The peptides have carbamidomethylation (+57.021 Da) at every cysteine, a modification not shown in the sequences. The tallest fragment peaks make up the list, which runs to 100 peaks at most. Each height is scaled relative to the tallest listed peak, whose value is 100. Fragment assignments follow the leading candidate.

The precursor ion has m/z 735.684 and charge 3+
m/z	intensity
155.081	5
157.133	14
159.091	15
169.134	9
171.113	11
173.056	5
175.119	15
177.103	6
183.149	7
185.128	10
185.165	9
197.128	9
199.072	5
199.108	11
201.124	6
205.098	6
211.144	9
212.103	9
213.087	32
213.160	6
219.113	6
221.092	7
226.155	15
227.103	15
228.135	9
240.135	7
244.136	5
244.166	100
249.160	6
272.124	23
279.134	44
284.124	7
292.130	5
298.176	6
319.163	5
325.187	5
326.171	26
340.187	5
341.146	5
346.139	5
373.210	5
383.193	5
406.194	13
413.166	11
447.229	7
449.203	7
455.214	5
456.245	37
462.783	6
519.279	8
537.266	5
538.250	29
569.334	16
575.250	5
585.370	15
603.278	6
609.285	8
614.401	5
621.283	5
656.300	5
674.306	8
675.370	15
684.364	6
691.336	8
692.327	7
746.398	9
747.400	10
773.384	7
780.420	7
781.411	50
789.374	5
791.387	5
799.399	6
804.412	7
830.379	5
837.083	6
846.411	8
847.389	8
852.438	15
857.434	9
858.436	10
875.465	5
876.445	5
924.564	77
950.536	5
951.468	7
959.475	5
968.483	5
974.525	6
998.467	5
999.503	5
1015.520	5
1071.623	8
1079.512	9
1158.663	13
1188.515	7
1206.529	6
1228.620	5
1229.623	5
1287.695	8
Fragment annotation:
y2: 244.166
y4: 456.245
y5: 569.334
y6: 684.364
y7: 781.411
y8: 852.438
y9: 999.503
b2: 221.092
b4: 449.203
b6: 621.283
b7: 692.327
b8: 791.387
b13: 1206.529
y2-18: 226.155
b6-18: 603.278
b7-18: 674.306
b8-18: 773.384
b13-18: 1188.515
int(AVG): 228.135
int(VGD): 272.124
int(APN[Deamidated]): 284.124
int(PN[Deamidated]I): 326.171
int(PN[Deamidated]IPD): 538.250
Sequence: YGLDATAVGDEGGFAPN[Deamidated]IPDPK - confident, 98%
PTMs: deamidation on N17; Elemental formula: C98H145N23O35; Calculated mass: 2204.0273 Da; Explained intensity: 36%; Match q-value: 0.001

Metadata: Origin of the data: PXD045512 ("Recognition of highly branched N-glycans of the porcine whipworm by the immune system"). Source organism: Trichuris suis. enzyme=trypsin. The instrument in this experiment was Q Exactive.